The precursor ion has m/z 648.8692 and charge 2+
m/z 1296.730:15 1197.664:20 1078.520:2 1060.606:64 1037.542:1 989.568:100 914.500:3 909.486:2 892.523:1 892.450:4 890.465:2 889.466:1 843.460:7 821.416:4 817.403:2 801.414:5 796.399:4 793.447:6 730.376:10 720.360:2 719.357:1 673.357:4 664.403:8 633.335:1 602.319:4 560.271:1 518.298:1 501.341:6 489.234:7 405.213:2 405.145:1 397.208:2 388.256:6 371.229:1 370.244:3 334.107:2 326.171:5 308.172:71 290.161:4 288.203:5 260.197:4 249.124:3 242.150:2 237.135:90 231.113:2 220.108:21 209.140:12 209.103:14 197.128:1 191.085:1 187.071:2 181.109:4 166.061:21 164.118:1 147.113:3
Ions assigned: [(147.113, "y(1) +K"), (260.197, "y(2) +I"), (388.256, "y(3) +Q"), (501.341, "y(4) +L"), (664.403, "y(5) +Y"), (793.447, "y(6) +E"), (892.523, "y(7) +V"), (989.568, "y(8) +P"), (1060.606, "y(9) +A"), (1197.664, "y(10) +H"), (237.135, "b(2) +VH"), (308.172, "b(3) +A"), (633.335, "b(6) +PVE"), (796.399, "b(7) +Y"), (909.486, "b(8) +L"), (1037.542, "b(9) +Q"), (370.244, "y(3)-H2O"), (371.229, "y(3)-NH3"), (290.161, "b(3)-H2O"), (209.140, "a(2)"), (1296.730, "prec"), (181.109, "internal-HA-CO"), (197.128, "internal-PV"), (209.103, "internal-HA"), (242.150, "internal-LQ"), (326.171, "internal-PVE"), (397.208, "internal-APVE"), (405.213, "internal-YLQ"), (489.234, "internal-PVEY"), (518.298, "internal-YLQI"), (602.319, "internal-PVEYL"), (730.376, "internal-PVEYLQ")]
Likeliest peptide: VHAPVEYLQIK (0.99)
Calculated mass: 1295.7238 Da
Error: +0.1 ppm
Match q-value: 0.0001
Measured neutral mass: 1295.724 Da
Stretches of unproven order: none

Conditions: Biological source: Mus musculus. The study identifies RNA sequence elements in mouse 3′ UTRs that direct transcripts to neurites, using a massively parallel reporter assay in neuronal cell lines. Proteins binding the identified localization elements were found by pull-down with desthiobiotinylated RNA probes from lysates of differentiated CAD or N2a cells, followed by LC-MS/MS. The sample: material: RNA pull-down eluate from differentiated neuronal cell lysate; extract: desthiobiotinylated RNA affinity purification. Cleavage enzyme: trypsin. Tandem mass spectra were obtained on Q Exactive HF. Multiply charged fragments may be listed at their singly charged m/z, since the data were charge-deconvoluted.